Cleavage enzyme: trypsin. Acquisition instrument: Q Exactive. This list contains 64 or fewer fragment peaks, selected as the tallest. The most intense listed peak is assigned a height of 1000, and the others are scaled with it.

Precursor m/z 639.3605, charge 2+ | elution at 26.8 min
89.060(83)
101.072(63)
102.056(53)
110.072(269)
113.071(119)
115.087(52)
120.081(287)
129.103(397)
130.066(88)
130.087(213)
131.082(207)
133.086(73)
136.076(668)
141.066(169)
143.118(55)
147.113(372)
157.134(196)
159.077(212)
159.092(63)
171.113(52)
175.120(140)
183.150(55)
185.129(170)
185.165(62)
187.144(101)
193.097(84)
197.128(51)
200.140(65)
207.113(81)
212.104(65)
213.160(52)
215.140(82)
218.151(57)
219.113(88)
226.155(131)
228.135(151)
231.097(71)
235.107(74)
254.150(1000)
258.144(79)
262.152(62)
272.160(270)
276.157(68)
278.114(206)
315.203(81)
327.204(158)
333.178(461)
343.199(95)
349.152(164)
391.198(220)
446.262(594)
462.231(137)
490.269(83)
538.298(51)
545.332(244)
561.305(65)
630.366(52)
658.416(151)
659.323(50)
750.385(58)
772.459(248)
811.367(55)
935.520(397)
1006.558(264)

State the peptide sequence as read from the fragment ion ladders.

Precursor at m/z 639.3605 and 2+, hence neutral mass 1276.706 Da.

y ladder (C-terminus first), start = water + proton (19.018):
y1 147.113: +128.095 = K
y2 276.157: +129.044 = E
y3 333.178: +57.021 = G
y4 446.262: +113.084 = L/I
y5 545.332: +99.070 = V
y6 658.416: +113.084 = L/I
y7 772.459: +114.043 = N
y8 935.520: +163.061 = Y
y9 1006.558: +71.038 = A
Last y ion to MH+: 271.16 = an unassigned stretch

b series, N-terminal residue first, counted from a proton (1.007):
b2 159.077: +158.070 = a gap that could be A + S, or G + T
b3 272.160: +113.083 = L/I
b4 343.199: +71.039 = A

These singly charged ions give only part of the sequence: [gap 158.070]LAYNLVLGEK. Mass does not tell L from I, so L stands for either.

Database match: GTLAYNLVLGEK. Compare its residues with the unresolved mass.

GT weighs 158.069, for the gap of 158.070.
The peptide's calculated mass is 1276.703 Da.

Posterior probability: 0.99
Identified fragments: {"102.056": "imm(E)", "129.103": "y1-H2O", "130.087": "y1-NH3", "131.082": "a2", "136.076": "imm(Y)", "141.066": "b2-H2O", "143.118": "int LG-CO", "147.113": "y1", "157.134": "int LA-CO", "159.077": "b2", "171.113": "int LG", "185.129": "int LA", "185.165": "int LV-CO", "187.144": "int TL-CO", "197.128": "int TL-H2O", "200.140": "int NL-CO", "207.113": "int AY-CO", "213.160": "int LV", "215.140": "int TL", "228.135": "int NL", "235.107": "int AY", "254.150": "b3-H2O", "258.144": "y2-H2O", "272.160": "b3", "276.157": "y2", "278.114": "int YN", "315.203": "a4", "327.204": "int NLV", "333.178": "y3", "343.199": "b4", "349.152": "int AYN", "391.198": "int YNL", "446.262": "y4", "490.269": "int YNLV", "545.332": "y5", "658.416": "y6", "772.459": "y7", "935.520": "y8", "1006.558": "y9"}